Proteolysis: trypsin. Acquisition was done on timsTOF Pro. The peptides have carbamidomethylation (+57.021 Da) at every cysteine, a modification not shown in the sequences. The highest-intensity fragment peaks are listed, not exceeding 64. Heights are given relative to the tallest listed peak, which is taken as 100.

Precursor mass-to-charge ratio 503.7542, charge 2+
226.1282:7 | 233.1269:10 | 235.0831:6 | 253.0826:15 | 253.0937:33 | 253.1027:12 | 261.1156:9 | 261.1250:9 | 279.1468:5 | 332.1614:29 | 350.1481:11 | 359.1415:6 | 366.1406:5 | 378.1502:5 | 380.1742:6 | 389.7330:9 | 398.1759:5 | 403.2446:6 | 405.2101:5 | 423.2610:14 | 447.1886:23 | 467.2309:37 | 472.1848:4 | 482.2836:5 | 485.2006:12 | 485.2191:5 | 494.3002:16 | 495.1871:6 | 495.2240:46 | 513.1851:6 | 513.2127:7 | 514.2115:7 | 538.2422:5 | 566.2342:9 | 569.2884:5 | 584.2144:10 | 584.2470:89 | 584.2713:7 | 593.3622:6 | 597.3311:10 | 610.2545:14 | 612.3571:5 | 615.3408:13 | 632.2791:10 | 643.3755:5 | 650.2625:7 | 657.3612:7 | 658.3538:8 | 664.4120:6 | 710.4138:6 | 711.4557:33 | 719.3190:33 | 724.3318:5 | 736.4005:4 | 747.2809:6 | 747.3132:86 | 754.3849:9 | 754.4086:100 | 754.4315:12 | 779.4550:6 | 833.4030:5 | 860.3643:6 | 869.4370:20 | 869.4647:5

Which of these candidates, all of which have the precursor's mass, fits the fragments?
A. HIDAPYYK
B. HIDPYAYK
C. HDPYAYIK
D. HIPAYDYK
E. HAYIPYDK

(C)
Number of matched b and y ions: 1 for A, 1 for B, 10 for C, 1 for D and 1 for E.

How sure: 0.99
Fragment annotation:
m/z 423.26: y3
m/z 494.30: y4
m/z 657.36: y5
m/z 754.41: y6
m/z 869.44: y7
m/z 253.09: b2
m/z 350.15: b3
m/z 513.21: b4
m/z 584.25: b5
m/z 747.31: b6
m/z 235.08: b2-H2O
m/z 566.23: b5-H2O
m/z 485.22: a4
m/z 719.32: a6
m/z 233.13: internal PY-CO
m/z 261.13: internal PY
m/z 332.16: internal PYA
m/z 447.19: internal DPYA
m/z 495.22: internal PYAY